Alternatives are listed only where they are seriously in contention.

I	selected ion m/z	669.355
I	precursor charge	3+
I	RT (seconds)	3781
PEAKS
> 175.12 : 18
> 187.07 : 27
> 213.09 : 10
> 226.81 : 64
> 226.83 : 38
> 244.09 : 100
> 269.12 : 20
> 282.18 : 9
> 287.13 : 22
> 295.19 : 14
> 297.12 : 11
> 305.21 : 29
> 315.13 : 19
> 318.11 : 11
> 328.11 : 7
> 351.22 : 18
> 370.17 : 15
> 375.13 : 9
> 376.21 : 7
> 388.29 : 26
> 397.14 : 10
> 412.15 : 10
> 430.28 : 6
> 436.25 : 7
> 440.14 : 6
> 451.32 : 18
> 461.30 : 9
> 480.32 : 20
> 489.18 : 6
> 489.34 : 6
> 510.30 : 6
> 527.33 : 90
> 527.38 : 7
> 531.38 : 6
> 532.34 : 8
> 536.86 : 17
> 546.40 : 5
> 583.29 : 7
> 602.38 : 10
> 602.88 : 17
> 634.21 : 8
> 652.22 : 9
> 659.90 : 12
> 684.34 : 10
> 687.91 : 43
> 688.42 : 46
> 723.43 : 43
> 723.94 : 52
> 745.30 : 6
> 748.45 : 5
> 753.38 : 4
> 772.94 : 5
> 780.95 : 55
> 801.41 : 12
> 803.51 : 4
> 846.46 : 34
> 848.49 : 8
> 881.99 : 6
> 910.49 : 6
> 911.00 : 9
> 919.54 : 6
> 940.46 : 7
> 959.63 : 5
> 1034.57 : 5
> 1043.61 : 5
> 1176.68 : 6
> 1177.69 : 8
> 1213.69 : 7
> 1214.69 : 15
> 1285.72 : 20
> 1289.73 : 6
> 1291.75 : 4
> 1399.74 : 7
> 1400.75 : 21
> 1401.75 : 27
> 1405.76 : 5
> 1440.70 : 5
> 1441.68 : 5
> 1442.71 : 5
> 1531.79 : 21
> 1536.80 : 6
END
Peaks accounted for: y1 175.12 | y4 430.28 | y5 527.33 | y6 959.63 | y6++ 480.32 | y7++ 536.86 | y8++ 602.38 | y10++ 687.91 | y11++ 723.43 | y12++ 780.95 | y13++ 846.46 | y14++ 881.99 | y15++ 910.49 | b2 187.07 | b3 244.09 | b4 315.13 | y5-NH3 510.30 | b4-H2O 297.12 | a4 287.13 | PAL internal 282.18 | AMD internal 318.11 | DGAM internal 375.13 | intact tag 305.21 | y10++ 13C 688.42 | y11++ 13C 723.94 | y15++ 13C 911.00
Rank 1: ADGAMDAGNMLK[+304.2071]PALAR, 99%
Elemental formula: C78[13C]7H145N23[15N]2O26S2
Theoretical neutral mass: 2005.0410 Da
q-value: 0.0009
Measured neutral mass: 2005.043 Da
Order taken from the database: A1-D2, G8-N9, A14-A16

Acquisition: Protease for the digest: trypsin. The instrument in this experiment was Orbitrap Fusion Lumos.